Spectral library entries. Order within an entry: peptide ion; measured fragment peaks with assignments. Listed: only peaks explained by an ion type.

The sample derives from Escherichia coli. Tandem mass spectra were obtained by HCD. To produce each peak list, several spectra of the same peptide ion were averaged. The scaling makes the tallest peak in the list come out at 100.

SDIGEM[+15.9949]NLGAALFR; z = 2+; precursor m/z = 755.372
120.081	13 (imm. F)
175.071	5 (a2)
175.118	24 (y1)
203.066	13 (b2)
262.086	7 (int M[+15.9949]N)
298.139	4 (b3-H2O)
300.156	7 (int IGE)
316.150	5 (b3)
322.188	22 (y2)
334.106	7 (int GEM[+15.9949])
373.171	8 (b4)
403.233	4 (int AALF)
435.272	19 (y3)
502.211	4 (b5)
506.307	19 (y4)
577.344	16 (y5)
622.336	10 (y12-CH4SO²⁺)
634.367	100 (y6)
654.340	10 (y12²⁺)
654.844	11 (y12²⁺ M+1)
723.372	8 (p-CH4SO²⁺)
861.495	28 (y8)
876.374	5 (b8)
944.521	14 (y9-CH4SO)
1008.524	20 (y9)
1073.577	6 (y10-CH4SO)
1130.591	21 (y11-CH4SO)
1137.575	11 (y10)
1194.589	29 (y11)
Conf.: almost certain, 99%

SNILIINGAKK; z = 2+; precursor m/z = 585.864
84.082	19 (imm. K-NH3)
86.098	48 (imm. L/I)
129.103	56 (y1-H2O)
130.087	9 (y1-NH3)
147.114	16 (y1)
174.089	4 (a2)
185.057	6 (b2-NH3)
200.141	3 (int AK)
202.084	100 (b2)
275.210	5 (y2)
287.174	8 (a3)
315.169	45 (b3)
356.195	4 (int INGA)
403.269	5 (y4)
411.226	4 (b4-NH3)
428.254	14 (b4)
485.332	3 (y9²⁺)
517.313	11 (y5)
630.398	31 (y6)
743.483	47 (y7)
856.567	47 (y8)
969.654	9 (y9)
Conf.: almost certain, 99%

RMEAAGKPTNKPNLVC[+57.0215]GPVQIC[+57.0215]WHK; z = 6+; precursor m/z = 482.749
101.072	12 (imm. Q)
102.056	23 (imm. E)
110.072	27 (imm. H)
129.103	100 (y1-H2O)
133.043	53 (imm. C(cam))
147.113	20 (y1)
159.092	12 (imm. W)
266.162	18 (y2-H2O)
284.173	33 (y2)
288.150	30 (b2)
356.521	15 (y8³⁺)
389.198	12 (a3)
417.193	42 (b3)
427.704	24 (y6-NH3²⁺)
460.235	28 (a4)
470.253	16 (y3)
485.751	12 (y7²⁺)
488.230	27 (b4)
503.606	20 (b14³⁺)
534.278	29 (y8²⁺)
559.268	23 (b5)
562.788	18 (y9²⁺)
592.815	14 (b11²⁺)
616.288	44 (b6)
630.283	39 (y4)
642.803	12 (y10²⁺)
743.368	39 (y5)
744.381	56 (b7)
871.426	32 (y6)
970.496	13 (y7)
Conf.: almost certain, 99%

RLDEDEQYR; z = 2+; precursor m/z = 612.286
86.097	35 (imm. L/I)
101.071	15 (imm. Q)
102.055	8 (imm. E)
112.087	17 (imm. R-NH3)
136.076	33 (imm. Y)
157.108	12 (y1-H2O)
158.092	21 (y1-NH3)
175.119	72 (y1)
321.155	16 (y2-NH3)
338.182	17 (y2)
385.219	31 (b3)
466.240	15 (y3)
514.261	7 (b4)
595.281	45 (y4)
603.774	100 (p-NH3²⁺)
629.288	42 (b5)
710.307	9 (y5)
758.331	18 (b6)
839.351	25 (y6)
886.392	25 (b7)
954.375	12 (y7)
1021.461	14 (a8)
1049.456	14 (b8)
1067.465	20 (y8)
Conf.: almost certain, 99%

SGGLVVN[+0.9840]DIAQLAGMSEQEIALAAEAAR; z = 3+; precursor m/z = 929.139
202.082	12 (b3)
246.156	10 (y2)
287.171	20 (a4)
315.166	40 (b4)
317.193	20 (y3)
345.140	8 (int SEQ)
386.240	17 (a5)
396.225	10 (b5-H2O)
414.235	47 (b5)
446.236	24 (y4)
513.304	21 (b6)
517.273	54 (y5)
588.310	77 (y6)
701.394	65 (y7)
743.357	8 (b8)
772.431	100 (y8)
856.442	11 (b9)
885.515	60 (y9)
927.479	10 (b10)
1014.557	41 (y10)
1055.534	23 (b11)
1125.590	8 (y11-NH3)
1142.615	33 (y11)
1168.620	12 (b12)
1239.658	11 (b13)
1296.679	11 (b14)
1358.689	32 (y13)
1427.722	8 (b15)
1546.752	23 (y15)
1617.791	12 (y16)
Conf.: almost certain, 99%